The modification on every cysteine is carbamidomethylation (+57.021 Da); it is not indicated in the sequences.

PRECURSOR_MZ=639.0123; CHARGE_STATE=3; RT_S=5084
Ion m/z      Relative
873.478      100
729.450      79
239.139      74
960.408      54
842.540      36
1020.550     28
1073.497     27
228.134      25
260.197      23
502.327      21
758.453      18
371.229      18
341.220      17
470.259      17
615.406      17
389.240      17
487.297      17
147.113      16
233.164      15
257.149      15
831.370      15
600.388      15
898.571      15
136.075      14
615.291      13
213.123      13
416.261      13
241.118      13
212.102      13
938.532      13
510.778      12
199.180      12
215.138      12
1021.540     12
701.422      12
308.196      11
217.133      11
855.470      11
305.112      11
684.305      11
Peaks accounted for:
* 147.113 = y1
* 217.133 = a2
* 228.134 = internal-IN
* 260.197 = y2
* 308.196 = internal-PPI
* 341.220 = internal-LIN
* 371.229 = y3-H2O
* 389.240 = y3
* 470.259 = internal-ELIN
* 502.327 = y4
* 615.291 = b5
* 615.406 = y5
* 684.305 = internal-PPICSE
* 729.450 = y6
* 831.370 = b7
* 842.540 = y7
* 960.408 = b8
* 1073.497 = b9
Shortlist:
- FPPICSEELINLLELK (prob. 98%)
Mods: only the fixed ones
Chemical formula: C88H143N19O26S
Calculated mass: 1914.0172 Da
Explained intensity: 48%
Protein: B3/B4 tRNA-binding domain-containing protein (PSYICH_LOCUS12357, A0A9P0D7X6)
Order not shown by the fragments: F1-C5, S6-E7

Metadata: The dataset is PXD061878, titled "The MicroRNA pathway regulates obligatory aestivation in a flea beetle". Organism of origin: Psylliodes chrysocephalus. Experimental condition: material: whole body, adult females (pool of 4). Protease for the digest: trypsin. The instrument was Q Exactive, and the fragmentation method was HCD.